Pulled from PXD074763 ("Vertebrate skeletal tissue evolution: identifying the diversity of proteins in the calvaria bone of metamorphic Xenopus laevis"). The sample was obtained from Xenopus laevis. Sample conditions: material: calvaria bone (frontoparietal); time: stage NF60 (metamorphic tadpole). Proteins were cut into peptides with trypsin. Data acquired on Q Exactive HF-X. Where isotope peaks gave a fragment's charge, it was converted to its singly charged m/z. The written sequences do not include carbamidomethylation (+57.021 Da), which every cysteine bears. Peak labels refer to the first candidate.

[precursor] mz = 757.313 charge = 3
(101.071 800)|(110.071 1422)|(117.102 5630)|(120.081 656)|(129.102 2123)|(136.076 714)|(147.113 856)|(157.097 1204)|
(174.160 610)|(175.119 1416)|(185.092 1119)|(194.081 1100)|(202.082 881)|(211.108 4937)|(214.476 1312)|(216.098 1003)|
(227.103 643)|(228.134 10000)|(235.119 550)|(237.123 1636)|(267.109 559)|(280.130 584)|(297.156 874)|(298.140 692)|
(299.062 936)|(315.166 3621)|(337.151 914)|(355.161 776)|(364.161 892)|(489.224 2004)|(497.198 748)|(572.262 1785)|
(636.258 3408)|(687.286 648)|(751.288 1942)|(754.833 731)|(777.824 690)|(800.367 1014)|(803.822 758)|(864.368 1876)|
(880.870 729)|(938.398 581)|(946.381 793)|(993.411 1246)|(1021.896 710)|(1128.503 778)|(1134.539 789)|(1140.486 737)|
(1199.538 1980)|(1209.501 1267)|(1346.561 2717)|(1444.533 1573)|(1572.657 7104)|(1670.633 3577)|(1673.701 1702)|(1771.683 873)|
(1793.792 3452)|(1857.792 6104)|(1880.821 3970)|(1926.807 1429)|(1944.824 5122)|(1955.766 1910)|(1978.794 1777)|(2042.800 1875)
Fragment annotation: 175.12 -> y1 +R, 489.22 -> y4 +GPC, 636.26 -> y5 +M[Oxidation], 751.29 -> y6 +D, 864.37 -> y7 +I, 993.41 -> y8 +E, 1140.49 -> y9 +F, 1444.53 -> y11 +HS[Phospho], 1670.63 -> y13 +PE, 1771.68 -> y14 +T, 1955.77 -> y16 +PS, 2042.80 -> y17 +S, 1021.90 -> y17^2+, 228.13 -> b2 +VQ, 315.17 -> b3 +S, 572.26 -> y5-CH4SO, 687.29 -> y6-CH4SO, 800.37 -> y7-CH4SO, 1209.50 -> y10-H3PO4, 1346.56 -> y11-H3PO4, 1572.66 -> y13-H3PO4, 1673.70 -> y14-H3PO4, 880.87 -> y15-H3PO4^2+, 1857.79 -> y16-H3PO4, 1944.82 -> y17-H3PO4, 1978.79 -> y17-CH4SO, 211.11 -> b2-NH3, 297.16 -> b3-H2O, 298.14 -> b3-NH3, 157.10 -> int SP-CO, 185.09 -> int SP, 216.10 -> int QS, 227.10 -> int PE, 267.11 -> int EH, 364.16 -> int PEH, 101.07 -> immonium Q, 110.07 -> immonium H, 120.08 -> immonium F
Match: VQSPSTPEHS[Phospho]FEIDM[Oxidation]GPCR
Estimated confidence: 98%
Matched intensity: 70%; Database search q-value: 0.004; Protein match: Insulin-like growth factor-binding protein 5 (XELAEV_18046972mg, A0A974H139); Location: 166-184; Species: Xenopus laevis